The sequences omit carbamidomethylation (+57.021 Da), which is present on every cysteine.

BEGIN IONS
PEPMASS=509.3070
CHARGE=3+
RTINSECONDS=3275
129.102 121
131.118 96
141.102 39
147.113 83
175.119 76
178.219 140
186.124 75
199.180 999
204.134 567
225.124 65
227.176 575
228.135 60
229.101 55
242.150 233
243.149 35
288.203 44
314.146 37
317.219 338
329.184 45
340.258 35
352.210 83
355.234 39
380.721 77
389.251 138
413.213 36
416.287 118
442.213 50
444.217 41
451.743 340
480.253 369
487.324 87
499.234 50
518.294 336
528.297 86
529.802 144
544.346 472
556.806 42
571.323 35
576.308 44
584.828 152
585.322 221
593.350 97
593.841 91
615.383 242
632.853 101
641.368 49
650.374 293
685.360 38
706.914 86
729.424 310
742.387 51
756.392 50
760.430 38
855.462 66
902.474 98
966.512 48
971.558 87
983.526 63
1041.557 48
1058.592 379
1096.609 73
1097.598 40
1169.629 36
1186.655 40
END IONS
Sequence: ILLQSK[GG]NAGAVIGK
Confidence: very strong
Mods: a diglycine remnant of ubiquitin on K6
Protein: Heterogeneous nuclear ribonucleoprotein K (HNRNPK, P61978)
Location: 47-60
Organism: Homo sapiens
Neutral mass: 1524.899 Da
Residues whose order the peaks leave open: none
Fragment assignments: [(147.113, "y1"), (204.134, "y2"), (317.219, "y3"), (416.287, "y4"), (487.324, "y5"), (544.346, "y6"), (615.383, "y7"), (729.424, "y8"), (971.558, "y9"), (1058.592, "y10"), (529.802, "y10^2"), (1186.655, "y11"), (650.374, "y12^2"), (706.914, "y13^2"), (227.176, "b2"), (340.258, "b3"), (129.102, "y1-H2O"), (186.124, "y2-H2O"), (1169.629, "y11-NH3"), (584.828, "y11-H2O^2"), (585.322, "y11-NH3^2"), (641.368, "y12-H2O^2"), (199.180, "a2"), (228.135, "internal GAV"), (242.150, "internal LQ"), (314.146, "internal NAGA"), (329.184, "internal LQS"), (355.234, "internal LLQ"), (444.217, "internal SK[GG]N"), (571.323, "internal LQSK[GG]")]

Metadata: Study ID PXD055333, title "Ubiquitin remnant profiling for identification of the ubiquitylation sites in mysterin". Material from Homo sapiens was analysed. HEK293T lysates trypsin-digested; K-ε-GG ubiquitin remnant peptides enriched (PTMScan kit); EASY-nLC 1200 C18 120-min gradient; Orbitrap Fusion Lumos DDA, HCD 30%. Sample details: strain: HEK293T; material: cells; genotype: mysterin RING finger mutant (H4014N) overexpression; extract: K-ε-GG ubiquitin remnant peptide enrichment. For digestion, trypsin was used. The instrument was Orbitrap Fusion Lumos, and the fragmentation method was HCD.